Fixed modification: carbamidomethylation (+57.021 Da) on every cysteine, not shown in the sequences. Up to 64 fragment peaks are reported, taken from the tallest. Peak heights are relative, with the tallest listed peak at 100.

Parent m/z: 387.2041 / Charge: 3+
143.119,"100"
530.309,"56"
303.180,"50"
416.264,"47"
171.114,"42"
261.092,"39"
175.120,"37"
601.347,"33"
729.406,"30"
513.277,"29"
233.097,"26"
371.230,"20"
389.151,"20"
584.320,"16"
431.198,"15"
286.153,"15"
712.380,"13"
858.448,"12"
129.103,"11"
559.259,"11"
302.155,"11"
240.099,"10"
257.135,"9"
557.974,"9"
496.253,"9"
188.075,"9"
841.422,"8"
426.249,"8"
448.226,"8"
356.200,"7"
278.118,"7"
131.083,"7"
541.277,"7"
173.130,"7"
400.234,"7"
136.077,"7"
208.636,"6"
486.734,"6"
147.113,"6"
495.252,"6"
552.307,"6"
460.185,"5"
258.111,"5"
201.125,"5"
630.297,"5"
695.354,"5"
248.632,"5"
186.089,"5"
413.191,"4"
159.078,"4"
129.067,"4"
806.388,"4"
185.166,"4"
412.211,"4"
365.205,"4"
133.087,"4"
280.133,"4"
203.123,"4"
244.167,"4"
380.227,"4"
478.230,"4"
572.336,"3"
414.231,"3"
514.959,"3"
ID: AVMEQANLQR (very strong)
Chemical formula: C47H82N16O16S; Monoisotopic mass: 1158.5815 Da; Precursor mass error: +7.7 ppm; From protein: Heat shock 70 kDa protein 4L (HSPA4L, O95757); Protein's organism: Homo sapiens; Measured neutral mass: 1158.590 Da
Peak labels:
143.119,"100" <a(2)>
530.309,"56" <y(4)>
303.180,"50" <y(2)>
416.264,"47" <y(3)>
171.114,"42" <b(2)>
261.092,"39" <internal-ME>
175.120,"37" <y(1)>
601.347,"33" <y(5)>
729.406,"30" <y(6)>
513.277,"29" <y(4)-NH3>
233.097,"26" <internal-ME-CO>
371.230,"20" <?>
389.151,"20" <internal-MEQ>
584.320,"16" <y(5)-NH3>
431.198,"15" <b(4)>
286.153,"15" <y(2)-NH3>
712.380,"13" <y(6)-NH3>
858.448,"12" <y(7)>
129.103,"11" <?>
559.259,"11" <b(5)>
302.155,"11" <b(3)>
240.099,"10" <internal-EQ-H2O>
257.135,"9" <?>
557.974,"9" <?>
496.253,"9" <?>
188.075,"9" <?>
841.422,"8" <y(7)-NH3>
426.249,"8" <?>
448.226,"8" <?>
356.200,"7" <?>
278.118,"7" <?>
131.083,"7" <?>
541.277,"7" <?>
173.130,"7" <?>
400.234,"7" <?>
136.077,"7" <?>
208.636,"6" <y(3)++>
486.734,"6" <y(8)-NH3++>
147.113,"6" <?>
495.252,"6" <y(8)++>
552.307,"6" <?>
460.185,"5" <?>
258.111,"5" <internal-EQ>
201.125,"5" <?>
630.297,"5" <b(6)>
695.354,"5" <?>
248.632,"5" <?>
186.089,"5" <internal-AN>
413.191,"4" <b(4)-H2O>
159.078,"4" <?>
129.067,"4" <?>
806.388,"4" <?>
185.166,"4" <?>
412.211,"4" <?>
365.205,"4" <y(6)++>
133.087,"4" <?>
280.133,"4" <?>
203.123,"4" <?>
244.167,"4" <?>
380.227,"4" <?>
478.230,"4" <?>
572.336,"3" <?>
414.231,"3" <?>
514.959,"3" <?>

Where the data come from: The sample derives from Homo sapiens. Digestion was done with trypsin. Fragmentation used: HCD.